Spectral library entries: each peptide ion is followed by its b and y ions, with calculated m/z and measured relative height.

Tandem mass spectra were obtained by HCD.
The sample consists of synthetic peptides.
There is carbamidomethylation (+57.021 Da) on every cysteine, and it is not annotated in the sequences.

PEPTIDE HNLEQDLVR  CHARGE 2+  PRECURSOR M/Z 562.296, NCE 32
175.119, Intensität 0.340 = y1
252.109, Intensität 0.720 = b2
274.187, Intensität 0.030 = y2
365.193, Intensität 0.100 = b3
369.164, Intensität 0.010 = b6++
387.271, Intensität 0.250 = y3
494.236, Intensität 0.070 = b4
502.298, Intensität 0.060 = y4
622.294, Intensität 0.020 = b5
630.357, Intensität 0.190 = y5
737.321, Intensität 0.110 = b6
759.400, Intensität 0.560 = y6
850.405, Intensität 0.050 = b7
872.484, Intensität 0.760 = y7
949.474, Intensität 0.030 = b8
986.527, Intensität 1.000 = y8

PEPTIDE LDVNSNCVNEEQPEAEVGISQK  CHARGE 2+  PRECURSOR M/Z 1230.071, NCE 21
147.113, Intensität 0.020 = y1
275.171, Intensität 0.060 = y2
362.203, Intensität 0.540 = y3
442.230, Intensität 0.040 = b4
475.287, Intensität 0.050 = y4
529.262, Intensität 0.040 = b5
532.309, Intensität 0.490 = y5
631.377, Intensität 0.210 = y6
643.305, Intensität 0.060 = b6
760.420, Intensität 0.160 = y7
803.335, Intensität 0.060 = b7
831.457, Intensität 0.120 = y8
902.404, Intensität 0.120 = b8
960.500, Intensität 0.020 = y9
965.944, Intensität 0.010 = y17++
1009.460, Intensität 0.060 = y18++
1016.447, Intensität 0.080 = b9
1057.552, Intensität 1.000 = y10
1066.482, Intensität 0.100 = y19++
1116.016, Intensität 0.060 = y20++
1145.489, Intensität 0.100 = b10
1185.611, Intensität 0.220 = y11
1274.532, Intensität 0.150 = b11
1314.654, Intensität 0.130 = y12
1402.590, Intensität 0.390 = b12
1443.696, Intensität 0.070 = y13
1557.739, Intensität 0.180 = y14
1628.686, Intensität 0.040 = b14
1656.807, Intensität 0.050 = y15
1699.723, Intensität 0.040 = b15
1816.838, Intensität 0.040 = y16
1828.765, Intensität 0.050 = b16
1927.834, Intensität 0.070 = b17
1930.881, Intensität 0.020 = y17

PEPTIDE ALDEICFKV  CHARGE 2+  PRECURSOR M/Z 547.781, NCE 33
118.086, Intensität 0.020 = y1
185.128, Intensität 0.400 = b2
246.181, Intensität 0.280 = y2
300.155, Intensität 0.170 = b3
393.250, Intensität 0.180 = y3
429.198, Intensität 0.090 = b4
542.282, Intensität 0.020 = b5
553.280, Intensität 0.390 = y4
666.364, Intensität 0.270 = y5
795.407, Intensität 0.210 = y6
910.434, Intensität 1.000 = y7
1023.518, Intensität 0.060 = y8

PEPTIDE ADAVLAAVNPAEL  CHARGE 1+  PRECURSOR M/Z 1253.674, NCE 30
187.071, Intensität 0.020 = b2
258.108, Intensität 0.190 = b3
261.145, Intensität 0.050 = y2
332.182, Intensität 0.040 = y3
357.177, Intensität 0.410 = b4
429.234, Intensität 0.650 = y4
470.261, Intensität 0.460 = b5
541.298, Intensität 0.920 = b6
543.277, Intensität 0.230 = y5
612.335, Intensität 1.000 = b7
642.346, Intensität 0.020 = y6
711.404, Intensität 0.270 = b8
825.446, Intensität 0.060 = b9
922.499, Intensität 0.040 = b10

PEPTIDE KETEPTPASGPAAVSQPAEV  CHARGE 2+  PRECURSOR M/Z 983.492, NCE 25
247.129, Intensität 0.030 = y2
318.166, Intensität 0.020 = y3
359.193, Intensität 0.010 = b3
415.219, Intensität 1.000 = y4
488.235, Intensität 0.090 = b4
543.277, Intensität 0.070 = y5
583.788, Intensität 0.020 = b12++
619.307, Intensität 0.080 = b13++
630.309, Intensität 0.070 = y6
668.841, Intensität 0.100 = b14++
686.336, Intensität 0.160 = b6
712.357, Intensität 0.030 = b15++
729.378, Intensität 0.030 = y7
776.386, Intensität 0.110 = b16++
800.415, Intensität 0.020 = y8
824.912, Intensität 0.060 = b17++
854.425, Intensität 0.070 = b8
860.431, Intensität 0.100 = b18++
924.952, Intensität 0.230 = b19++
941.457, Intensität 0.050 = b9
968.505, Intensität 0.020 = y10
998.479, Intensität 0.040 = b10
1025.526, Intensität 0.040 = y11
1112.558, Intensität 0.020 = y12
1166.569, Intensität 0.040 = b12
1237.606, Intensität 0.060 = b13
1280.648, Intensität 0.070 = y14
1336.674, Intensität 0.140 = b14
1423.706, Intensität 0.040 = b15
1478.749, Intensität 0.020 = y16
1551.765, Intensität 0.140 = b16

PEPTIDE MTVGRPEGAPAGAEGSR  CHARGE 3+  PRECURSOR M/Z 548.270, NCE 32
175.119, Intensität 0.030 = y1
233.095, Intensität 0.110 = b2
319.172, Intensität 0.080 = y3
372.685, Intensität 0.340 = y8++
448.215, Intensität 0.060 = y4
450.224, Intensität 0.030 = b9++
498.750, Intensität 0.020 = b10++
519.252, Intensität 0.050 = y5
545.286, Intensität 0.030 = b5
549.762, Intensität 0.020 = y12++
576.274, Intensität 0.330 = y6
627.813, Intensität 0.020 = y13++
647.311, Intensität 0.260 = y7
656.324, Intensität 0.390 = y14++
705.858, Intensität 1.000 = y15++
744.363, Intensität 0.210 = y8
756.382, Intensität 0.850 = y16++
771.382, Intensität 0.020 = b7
828.403, Intensität 0.040 = b8
872.422, Intensität 0.080 = y10
899.440, Intensität 0.330 = b9
1098.517, Intensität 0.050 = y12

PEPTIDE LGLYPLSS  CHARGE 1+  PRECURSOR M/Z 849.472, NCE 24
284.197, Intensität 0.080 = b3
403.219, Intensität 1.000 = y4
447.260, Intensität 0.060 = b4
544.313, Intensität 0.040 = b5
566.282, Intensität 0.130 = y5
657.397, Intensität 0.140 = b6
744.429, Intensität 0.140 = b7

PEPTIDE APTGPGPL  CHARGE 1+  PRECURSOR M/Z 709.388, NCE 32
169.097, Intensität 0.100 = b2
229.155, Intensität 0.630 = y2
270.145, Intensität 0.040 = b3
286.176, Intensität 0.240 = y3
327.166, Intensität 0.100 = b4
383.229, Intensität 1.000 = y4
424.219, Intensität 0.030 = b5
440.250, Intensität 0.600 = y5
481.241, Intensität 0.230 = b6
541.298, Intensität 0.120 = y6
578.293, Intensität 0.040 = b7
638.351, Intensität 0.350 = y7

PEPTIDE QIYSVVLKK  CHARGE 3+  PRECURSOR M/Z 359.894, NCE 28
147.113, Intensität 0.258 = y1
194.650, Intensität 0.043 = y3++
242.150, Intensität 0.065 = b2
244.184, Intensität 0.151 = y4++
275.208, Intensität 0.495 = y2
293.718, Intensität 0.054 = y5++
337.234, Intensität 0.226 = y6++
388.292, Intensität 0.753 = y3
405.213, Intensität 0.043 = b3
418.766, Intensität 0.344 = y7++
466.284, Intensität 0.032 = b8++
487.360, Intensität 1.000 = y4
492.245, Intensität 0.075 = b4
586.429, Intensität 0.376 = y5
591.314, Intensität 0.011 = b5
673.461, Intensität 0.581 = y6
836.524, Intensität 0.065 = y7

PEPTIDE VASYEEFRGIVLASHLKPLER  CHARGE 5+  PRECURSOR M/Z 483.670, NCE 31
171.113, Intensität 0.198 = b2
175.119, Intensität 0.110 = y1
257.653, Intensität 0.011 = y4++
258.145, Intensität 0.022 = b3
298.184, Intensität 0.011 = y7+++
446.772, Intensität 0.132 = y7++
490.288, Intensität 0.121 = y8++
514.298, Intensität 0.341 = y4
525.806, Intensität 0.165 = y9++
530.326, Intensität 0.011 = y14+++
579.349, Intensität 0.198 = y15+++
582.348, Intensität 0.176 = y10++
622.363, Intensität 0.286 = y16+++
631.883, Intensität 0.099 = y11++
642.393, Intensität 0.275 = y5
665.378, Intensität 1.000 = y17+++
666.698, Intensität 0.033 = b18+++
704.393, Intensität 0.022 = b19+++
716.935, Intensität 0.033 = y13++
719.732, Intensität 0.363 = y18+++
748.743, Intensität 0.209 = y19+++
755.477, Intensität 0.297 = y6
892.536, Intensität 0.044 = y7
979.568, Intensität 0.033 = y8
1050.605, Intensität 0.022 = y9